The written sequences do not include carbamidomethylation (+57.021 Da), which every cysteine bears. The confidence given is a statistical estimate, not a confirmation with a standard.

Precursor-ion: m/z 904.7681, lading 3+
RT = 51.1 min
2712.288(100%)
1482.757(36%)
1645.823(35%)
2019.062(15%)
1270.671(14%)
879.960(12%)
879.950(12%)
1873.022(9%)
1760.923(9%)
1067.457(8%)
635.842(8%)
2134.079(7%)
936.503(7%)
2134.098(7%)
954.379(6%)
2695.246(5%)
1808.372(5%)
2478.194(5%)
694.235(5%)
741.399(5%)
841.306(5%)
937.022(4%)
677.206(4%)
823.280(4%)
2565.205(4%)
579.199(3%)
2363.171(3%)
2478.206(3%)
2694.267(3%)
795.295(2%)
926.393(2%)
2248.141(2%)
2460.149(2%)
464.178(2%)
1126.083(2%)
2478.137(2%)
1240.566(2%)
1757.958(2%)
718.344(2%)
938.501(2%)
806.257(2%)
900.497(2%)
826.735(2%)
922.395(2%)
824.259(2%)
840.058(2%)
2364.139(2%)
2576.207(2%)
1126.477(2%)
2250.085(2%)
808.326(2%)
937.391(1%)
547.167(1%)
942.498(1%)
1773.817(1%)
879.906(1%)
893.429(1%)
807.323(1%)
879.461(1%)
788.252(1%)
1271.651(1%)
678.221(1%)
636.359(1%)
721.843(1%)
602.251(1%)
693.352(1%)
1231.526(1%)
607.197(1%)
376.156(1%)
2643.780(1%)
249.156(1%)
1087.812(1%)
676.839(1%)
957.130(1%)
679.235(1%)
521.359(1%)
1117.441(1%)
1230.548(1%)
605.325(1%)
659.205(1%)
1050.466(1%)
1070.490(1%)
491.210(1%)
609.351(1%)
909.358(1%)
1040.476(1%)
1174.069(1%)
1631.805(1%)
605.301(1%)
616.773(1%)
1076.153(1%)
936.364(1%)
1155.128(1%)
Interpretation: FSDNDDFIIYPN(deam)PTTAHQDIFIK
Confidence: 0.99
Competing matches: none in contention
Molecular formula: C125H178N28O40
Precursor mass error: +2.6 ppm
Matched intensity: 68%
Measured neutral mass: 2711.282 Da
Stretches of unproven order: P13-A16, H17-K23
Peak identities: 900.497 -> y7, 1270.671 -> y11, 635.842 -> y11^2, 693.352 -> y12^2, 1482.757 -> y13, 1645.823 -> y14, 879.960 -> y15^2, 936.503 -> y16^2, 2019.062 -> y17, 2134.079 -> y18, 2363.171 -> y20, 2478.194 -> y21, 826.735 -> y21^3, 2565.205 -> y22, 464.178 -> b4, 579.199 -> b5, 694.235 -> b6, 841.306 -> b7, 954.379 -> b8, 1067.457 -> b9, 1230.548 -> b10, 2460.149 -> y21-H2O, 677.206 -> b6-NH3, 823.280 -> b7-H2O, 824.259 -> b7-NH3, 936.364 -> b8-H2O, 926.393 -> a8, 2712.288 -> precursor, 491.210 -> int(DDFI)

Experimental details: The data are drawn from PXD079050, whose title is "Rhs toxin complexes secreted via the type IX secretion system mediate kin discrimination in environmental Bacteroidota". The origin of the sample is Chryseobacterium nematophagum. Sample details: material: culture supernatant (secreted proteins); genotype: wild type; time: overnight culture; extract: TCA precipitation. The protease here was trypsin. Tandem mass spectra were obtained on timsTOF HT.